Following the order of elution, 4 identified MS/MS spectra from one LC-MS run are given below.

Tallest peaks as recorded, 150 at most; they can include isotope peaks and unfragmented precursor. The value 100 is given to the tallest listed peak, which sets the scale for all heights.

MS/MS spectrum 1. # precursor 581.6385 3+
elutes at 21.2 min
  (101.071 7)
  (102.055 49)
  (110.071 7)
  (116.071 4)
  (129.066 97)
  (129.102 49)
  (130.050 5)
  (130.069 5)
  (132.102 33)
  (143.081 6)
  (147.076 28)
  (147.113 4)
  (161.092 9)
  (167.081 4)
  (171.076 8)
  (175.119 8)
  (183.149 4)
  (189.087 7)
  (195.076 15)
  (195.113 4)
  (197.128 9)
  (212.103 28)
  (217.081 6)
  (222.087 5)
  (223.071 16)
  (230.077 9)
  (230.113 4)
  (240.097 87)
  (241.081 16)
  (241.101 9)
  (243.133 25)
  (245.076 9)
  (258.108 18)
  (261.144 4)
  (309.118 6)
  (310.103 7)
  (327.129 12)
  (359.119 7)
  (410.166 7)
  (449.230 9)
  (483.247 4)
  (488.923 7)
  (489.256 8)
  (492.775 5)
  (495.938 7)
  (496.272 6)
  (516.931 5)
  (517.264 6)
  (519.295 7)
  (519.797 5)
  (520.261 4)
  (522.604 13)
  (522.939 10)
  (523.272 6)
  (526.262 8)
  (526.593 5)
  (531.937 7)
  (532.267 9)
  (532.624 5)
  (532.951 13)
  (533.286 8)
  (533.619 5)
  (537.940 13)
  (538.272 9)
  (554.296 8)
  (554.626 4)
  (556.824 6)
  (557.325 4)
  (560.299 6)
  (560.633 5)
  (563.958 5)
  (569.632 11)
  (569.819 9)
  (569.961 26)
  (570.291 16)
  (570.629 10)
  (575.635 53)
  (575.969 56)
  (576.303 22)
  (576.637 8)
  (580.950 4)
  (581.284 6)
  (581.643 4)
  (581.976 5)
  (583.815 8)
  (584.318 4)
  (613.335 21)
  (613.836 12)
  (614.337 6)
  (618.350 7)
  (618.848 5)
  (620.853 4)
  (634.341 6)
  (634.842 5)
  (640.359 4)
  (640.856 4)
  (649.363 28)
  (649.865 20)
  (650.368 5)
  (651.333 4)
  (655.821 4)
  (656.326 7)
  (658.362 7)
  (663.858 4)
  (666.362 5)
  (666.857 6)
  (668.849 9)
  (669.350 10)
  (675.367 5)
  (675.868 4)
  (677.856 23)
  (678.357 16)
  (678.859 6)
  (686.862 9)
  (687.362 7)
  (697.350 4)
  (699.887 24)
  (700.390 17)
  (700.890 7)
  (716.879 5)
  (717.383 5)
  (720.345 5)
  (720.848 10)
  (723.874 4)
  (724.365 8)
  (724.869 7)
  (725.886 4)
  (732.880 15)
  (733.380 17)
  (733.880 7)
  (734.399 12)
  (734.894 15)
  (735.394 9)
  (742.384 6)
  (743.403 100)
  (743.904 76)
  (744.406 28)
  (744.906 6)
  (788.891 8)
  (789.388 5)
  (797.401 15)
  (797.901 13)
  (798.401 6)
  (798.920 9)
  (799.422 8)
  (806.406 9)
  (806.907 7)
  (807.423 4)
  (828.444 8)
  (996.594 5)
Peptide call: EQSTGQKRPLKNDEL (prob. 99%)
Chemical formula: C72H123N23O27
Bonds covered: 9 of 14
Protein match: Hypoxia up-regulated protein 1 (HYOU1, Q9Y4L1)
Residues whose order the peaks leave open: E1-Q2, P9-D13
Peaks accounted for: y1 +L (132.102), y2 +E (261.144), y7 (828.444), y8++ +R (492.775), y9++ +K (556.824), y10++ +Q (620.853), y11++ +G (649.363), y12++ +T (699.887), y13++ +S (743.403), y13+++ (495.938), b2 +EQ (258.108), b14++ (806.406), y2-H2O (243.133), y11-H2O++ (640.359), y13-H2O++ (734.399), y13-NH3++ (734.894), y14-NH3++ (798.920), b2-H2O (240.097), b2-NH3 (241.081), b3-H2O (327.129), b8-H2O++ (449.230), b10-H2O++ (554.296), b11-H2O++ (618.350), b12-H2O++ (675.367), b13-H2O++ (732.880), b14-H2O++ (797.401), a1 (102.055), a2 (230.113), prec-H2O+++ (575.635), internal ST-CO (161.092), internal ST-H2O (171.076), internal ST (189.087), internal DE-CO (217.081), internal ND (230.077), internal DE (245.076), internal NDE (359.119), internal PLKNDE (697.350), Q immonium (101.071), b2-H2O 13C (241.101), y13+++ 13C (496.272), y9++ 13C (557.325), prec-H2O+++ 13C (575.969), prec-H2O+++ 13C2 (576.303), prec-H2O+++ 13C3 (576.637), b11-H2O++ 13C (618.848), y11-H2O++ 13C (640.856), y11++ 13C (649.865), y11++ 13C2 (650.368), b12-H2O++ 13C (675.868), y12++ 13C (700.390), y12++ 13C2 (700.890), b13-H2O++ 13C (733.380), b13-H2O++ 13C2 (733.880), y13-NH3++ 13C (735.394), y13++ 13C (743.904), y13++ 13C2 (744.406), y13++ 13C3 (744.906), b14-H2O++ 13C (797.901), b14-H2O++ 13C2 (798.401), y14-NH3++ 13C (799.422), b14++ 13C (806.907)

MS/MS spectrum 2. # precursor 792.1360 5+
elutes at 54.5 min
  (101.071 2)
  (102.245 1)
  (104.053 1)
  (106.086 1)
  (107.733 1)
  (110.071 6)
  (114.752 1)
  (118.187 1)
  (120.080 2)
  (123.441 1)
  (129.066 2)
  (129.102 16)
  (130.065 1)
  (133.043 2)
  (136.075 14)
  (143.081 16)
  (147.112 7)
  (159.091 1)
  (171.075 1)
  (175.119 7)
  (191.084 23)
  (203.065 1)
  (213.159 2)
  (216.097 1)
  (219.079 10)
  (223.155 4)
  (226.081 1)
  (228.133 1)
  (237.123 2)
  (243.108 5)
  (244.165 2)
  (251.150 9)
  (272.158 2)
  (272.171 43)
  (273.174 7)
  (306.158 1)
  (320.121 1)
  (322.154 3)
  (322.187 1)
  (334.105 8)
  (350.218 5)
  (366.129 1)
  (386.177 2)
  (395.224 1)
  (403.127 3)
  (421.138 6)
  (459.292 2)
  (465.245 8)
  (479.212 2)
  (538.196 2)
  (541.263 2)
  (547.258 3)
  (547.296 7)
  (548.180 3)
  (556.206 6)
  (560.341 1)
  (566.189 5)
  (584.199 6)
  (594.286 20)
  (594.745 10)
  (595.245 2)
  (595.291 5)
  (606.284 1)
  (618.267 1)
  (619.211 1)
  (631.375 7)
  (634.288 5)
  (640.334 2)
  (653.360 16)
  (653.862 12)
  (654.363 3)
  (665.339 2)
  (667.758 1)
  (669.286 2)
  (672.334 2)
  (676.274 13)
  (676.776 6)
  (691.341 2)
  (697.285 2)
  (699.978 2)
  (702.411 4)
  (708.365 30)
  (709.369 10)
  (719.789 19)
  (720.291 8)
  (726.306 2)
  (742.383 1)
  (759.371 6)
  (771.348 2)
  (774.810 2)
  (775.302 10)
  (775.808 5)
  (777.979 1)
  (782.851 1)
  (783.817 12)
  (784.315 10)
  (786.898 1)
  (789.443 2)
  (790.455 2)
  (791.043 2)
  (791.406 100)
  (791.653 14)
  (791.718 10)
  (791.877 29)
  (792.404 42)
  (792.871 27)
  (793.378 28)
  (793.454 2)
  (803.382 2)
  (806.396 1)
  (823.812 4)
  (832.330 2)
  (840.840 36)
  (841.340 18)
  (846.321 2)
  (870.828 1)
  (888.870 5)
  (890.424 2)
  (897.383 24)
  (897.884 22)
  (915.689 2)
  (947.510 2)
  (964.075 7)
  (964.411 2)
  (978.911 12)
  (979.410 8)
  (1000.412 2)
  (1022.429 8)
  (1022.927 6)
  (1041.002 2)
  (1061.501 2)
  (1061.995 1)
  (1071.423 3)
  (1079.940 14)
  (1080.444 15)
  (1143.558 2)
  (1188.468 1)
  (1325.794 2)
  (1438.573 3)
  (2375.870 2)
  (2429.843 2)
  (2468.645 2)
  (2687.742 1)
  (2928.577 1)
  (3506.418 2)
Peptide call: MDRDYGHGSYGGQRSMDSYLNQSYGMDNHSGGGGGSR (prob. 90%)
Chemical formula: C159H234N54O60S3
Bonds covered: 14 of 36
Protein match: DBIRD complex subunit ZNF326 (ZNF326, Q5BKZ1)
Residues whose order the peaks leave open: M1-M16, G25-M26, D27-N28, G31-S36
Peaks accounted for: y1 +R (175.119), y7 (547.258), y8 +S (634.288), y9 +H (771.348), y9++ (386.177), y11 +DN (1000.412), y13 +GM (1188.468), y13++ (594.745), y14++ +Y (676.274), y15 +S (1438.573), y15++ (719.789), y16++ +Q (783.817), y17++ +N (840.840), y18++ +L (897.383), y19++ +Y (978.911), y20++ +S (1022.429), y21++ +D (1079.940), y14-NH3++ (667.758), y16-H2O++ (774.810), y16-NH3++ (775.302), y17-NH3++ (832.330), y18-NH3++ (888.870), y21-NH3++ (1071.423), a2 (219.079), internal GGQ (243.108), internal SMD (334.105), internal DSY (366.129), internal SMDS (421.138), internal DSYL (479.212), Q immonium (101.071), M immonium (104.053), H immonium (110.071), Y immonium (136.075), y13++ 13C (595.245), y14++ 13C (676.776), y15++ 13C (720.291), y16-NH3++ 13C (775.808), y16++ 13C (784.315), y17++ 13C (841.340), y18++ 13C (897.884), y19++ 13C (979.410), y20++ 13C (1022.927), y21++ 13C (1080.444)

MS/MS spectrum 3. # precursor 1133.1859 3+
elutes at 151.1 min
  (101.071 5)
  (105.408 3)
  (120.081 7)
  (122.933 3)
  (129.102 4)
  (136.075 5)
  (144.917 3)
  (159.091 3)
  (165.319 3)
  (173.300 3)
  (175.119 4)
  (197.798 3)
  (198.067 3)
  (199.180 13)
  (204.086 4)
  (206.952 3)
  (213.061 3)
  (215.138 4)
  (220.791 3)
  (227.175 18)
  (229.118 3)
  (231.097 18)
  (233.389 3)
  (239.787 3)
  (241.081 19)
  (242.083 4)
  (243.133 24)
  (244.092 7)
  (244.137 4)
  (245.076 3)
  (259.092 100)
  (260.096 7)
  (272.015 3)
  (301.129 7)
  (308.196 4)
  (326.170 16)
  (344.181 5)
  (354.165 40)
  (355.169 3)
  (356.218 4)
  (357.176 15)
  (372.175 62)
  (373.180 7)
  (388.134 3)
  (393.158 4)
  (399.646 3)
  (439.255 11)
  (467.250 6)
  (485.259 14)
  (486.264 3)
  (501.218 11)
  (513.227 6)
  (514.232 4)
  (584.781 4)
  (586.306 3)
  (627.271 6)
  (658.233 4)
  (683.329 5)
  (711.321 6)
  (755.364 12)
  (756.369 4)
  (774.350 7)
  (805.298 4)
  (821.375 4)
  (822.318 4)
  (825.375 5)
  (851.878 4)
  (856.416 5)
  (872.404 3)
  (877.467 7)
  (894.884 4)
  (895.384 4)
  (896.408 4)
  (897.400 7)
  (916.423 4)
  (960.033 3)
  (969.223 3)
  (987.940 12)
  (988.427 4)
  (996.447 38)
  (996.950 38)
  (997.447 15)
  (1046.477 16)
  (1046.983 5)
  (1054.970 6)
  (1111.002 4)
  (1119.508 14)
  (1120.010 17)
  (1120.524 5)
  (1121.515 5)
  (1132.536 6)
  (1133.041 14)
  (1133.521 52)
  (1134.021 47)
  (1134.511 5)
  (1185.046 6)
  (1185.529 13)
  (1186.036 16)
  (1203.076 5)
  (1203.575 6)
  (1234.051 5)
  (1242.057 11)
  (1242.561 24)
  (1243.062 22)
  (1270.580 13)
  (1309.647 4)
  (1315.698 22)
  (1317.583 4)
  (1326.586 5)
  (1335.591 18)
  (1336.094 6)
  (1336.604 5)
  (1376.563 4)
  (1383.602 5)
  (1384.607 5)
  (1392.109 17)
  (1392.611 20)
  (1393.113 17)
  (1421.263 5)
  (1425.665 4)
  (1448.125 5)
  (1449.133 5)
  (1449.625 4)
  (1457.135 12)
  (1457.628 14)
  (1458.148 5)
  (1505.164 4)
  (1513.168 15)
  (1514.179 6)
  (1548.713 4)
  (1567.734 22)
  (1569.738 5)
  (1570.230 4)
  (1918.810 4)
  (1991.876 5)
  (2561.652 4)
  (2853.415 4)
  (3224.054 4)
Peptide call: EEILENWNMFVGSQATNYGEDLTKNHDEL selected as M+1 (prob. 90%)
Chemical formula: C147H218N38O53S
Bonds covered: 14 of 28
Protein match: Reticulocalbin-1 (RCN1, Q15293)
Residues whose order the peaks leave open: N6-W7, F10-V11, G12-T16, N17-Y18, G19-L22, H26-L29
Peaks accounted for: y4 (513.227), y5 +N (627.271), y6 +K (755.364), y7 +T (856.416), y11 (1270.580), y13++ +NY (774.350), y18 (1991.876), y18++ (996.447), y20++ +FV (1119.508), y21++ +M (1185.046), y22++ +N (1242.057), y24++ +NW (1392.109), y26++ +LE (1513.168), y27++ +I (1569.738), b2 +EE (259.092), b3 +I (372.175), b4 +L (485.259), y2-H2O (243.133), y15-NH3++ (851.878), y18-NH3++ (987.940), y20-NH3++ (1111.002), y23-NH3++ (1326.586), y24-NH3++ (1383.602), y25-NH3++ (1448.125), b2-H2O (241.081), b3-H2O (354.165), b4-H2O (467.250), b6-NH3 (711.321), b7-H2O (896.408), b7-NH3 (897.400), a2 (231.097), a3 (344.181), internal IL-CO (199.180), internal LT (215.138), internal IL (227.175), internal DL (229.118), internal EN (244.092), internal ED (245.076), internal NW (301.129), internal EIL (356.218), internal LEN (357.176), internal NMF (393.158), Q immonium (101.071), F immonium (120.081), Y immonium (136.075), W immonium (159.091), b2-H2O 13C (242.083), y2-H2O 13C (244.137), b2 13C (260.096), b3-H2O 13C (355.169), b3 13C (373.180), b4 13C (486.264), y4 13C (514.232), y6 13C (756.369), y18++ 13C (996.950), y18++ 13C2 (997.447), y20++ 13C (1120.010), y22++ 13C (1242.561), y22++ 13C2 (1243.062), y24++ 13C (1392.611), y24++ 13C2 (1393.113), y27++ 13C (1570.230)

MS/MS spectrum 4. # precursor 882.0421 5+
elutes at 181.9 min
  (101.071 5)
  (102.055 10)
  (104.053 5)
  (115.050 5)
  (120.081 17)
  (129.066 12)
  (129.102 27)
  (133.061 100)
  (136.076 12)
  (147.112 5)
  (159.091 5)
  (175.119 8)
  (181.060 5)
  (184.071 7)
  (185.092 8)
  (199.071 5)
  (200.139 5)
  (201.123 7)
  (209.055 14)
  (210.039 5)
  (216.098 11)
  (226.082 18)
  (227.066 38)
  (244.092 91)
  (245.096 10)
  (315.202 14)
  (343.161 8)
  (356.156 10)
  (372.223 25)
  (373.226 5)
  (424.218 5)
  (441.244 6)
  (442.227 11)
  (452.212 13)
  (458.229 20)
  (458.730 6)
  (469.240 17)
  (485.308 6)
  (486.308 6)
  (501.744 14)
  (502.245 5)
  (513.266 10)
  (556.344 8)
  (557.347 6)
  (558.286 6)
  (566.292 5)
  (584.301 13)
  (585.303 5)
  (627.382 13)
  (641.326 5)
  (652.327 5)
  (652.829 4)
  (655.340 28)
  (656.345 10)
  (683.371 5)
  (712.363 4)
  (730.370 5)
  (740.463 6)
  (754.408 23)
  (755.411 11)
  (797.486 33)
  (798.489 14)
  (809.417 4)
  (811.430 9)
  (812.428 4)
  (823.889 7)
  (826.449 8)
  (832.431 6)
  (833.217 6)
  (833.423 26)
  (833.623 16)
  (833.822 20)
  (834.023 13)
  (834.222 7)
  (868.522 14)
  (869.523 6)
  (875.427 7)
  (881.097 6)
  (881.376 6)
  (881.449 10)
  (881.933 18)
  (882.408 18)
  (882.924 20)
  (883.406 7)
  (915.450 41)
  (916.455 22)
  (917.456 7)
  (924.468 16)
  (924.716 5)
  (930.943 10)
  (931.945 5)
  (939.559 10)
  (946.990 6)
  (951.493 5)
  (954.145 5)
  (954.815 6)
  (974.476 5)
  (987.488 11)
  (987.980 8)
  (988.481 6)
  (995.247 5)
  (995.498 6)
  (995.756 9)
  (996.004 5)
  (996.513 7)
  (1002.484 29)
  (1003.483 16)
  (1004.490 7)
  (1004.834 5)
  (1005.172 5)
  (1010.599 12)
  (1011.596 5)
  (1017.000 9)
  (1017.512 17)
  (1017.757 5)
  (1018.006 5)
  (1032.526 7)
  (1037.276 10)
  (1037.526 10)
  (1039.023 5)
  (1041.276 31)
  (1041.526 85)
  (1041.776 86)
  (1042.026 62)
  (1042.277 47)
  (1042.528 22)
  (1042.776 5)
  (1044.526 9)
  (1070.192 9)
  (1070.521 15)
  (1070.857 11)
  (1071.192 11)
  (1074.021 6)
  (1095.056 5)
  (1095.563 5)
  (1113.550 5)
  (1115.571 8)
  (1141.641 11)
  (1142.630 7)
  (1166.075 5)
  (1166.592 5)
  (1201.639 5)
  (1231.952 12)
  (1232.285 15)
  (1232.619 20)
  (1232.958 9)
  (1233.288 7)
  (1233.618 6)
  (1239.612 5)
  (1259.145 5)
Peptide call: DQPSGNLPFLKPDDIQYFDKLLVDVDESTLSPEEQKER selected as M+1 (prob. 90%)
Chemical formula: C195H302N48O68
Bonds covered: 12 of 37
Protein match: Splicing factor 3B subunit 1 (SF3B1, O75533)
Residues whose order the peaks leave open: D1-Q2, P3-L7, P8-K11, P12-L21, V23-D24, V25-E27, S28-T29, P32-E33, E34-E37
Peaks accounted for: y1 +R (175.119), y7 (915.450), y7++ (458.229), y8 +S (1002.484), y8++ (501.744), y9 +L (1115.571), y9++ (558.286), y11++ +ST (652.327), y14++ +VDE (823.889), y16++ +VD (930.943), y17++ +L (987.488), y27+++ (1070.192), y31+++ (1231.952), y36^5 (833.217), b2 +DQ (244.092), b33+++ (1239.612), b2-H2O (226.082), b2-NH3 (227.066), a2 (216.098), internal PSGN (356.156), internal PSGNL (469.240), internal PFLK (486.308), internal PSGNLP (566.292), Q immonium (101.071), E immonium (102.055), F immonium (120.081), Y immonium (136.076), b2 13C (245.096), y7++ 13C (458.730), y8++ 13C (502.245), y11++ 13C (652.829), y36^5 13C (833.423), y36^5 13C2 (833.623), y36^5 13C3 (833.822), y7 13C (916.455), y7 13C2 (917.456), y8 13C (1003.483), y8 13C2 (1004.490), y27+++ 13C (1070.521), y27+++ 13C2 (1070.857), y27+++ 13C3 (1071.192), y31+++ 13C (1232.285), y31+++ 13C2 (1232.619), y31+++ 13C3 (1232.958)

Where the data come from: The biological material was derived from Homo sapiens. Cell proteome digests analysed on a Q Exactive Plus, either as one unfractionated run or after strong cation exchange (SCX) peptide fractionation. Experimental condition: method: strong cation exchange fractionation; extract: strong cation exchange peptide fraction; fraction: SCX fraction 5. The technique used to fragment the peptides was HCD.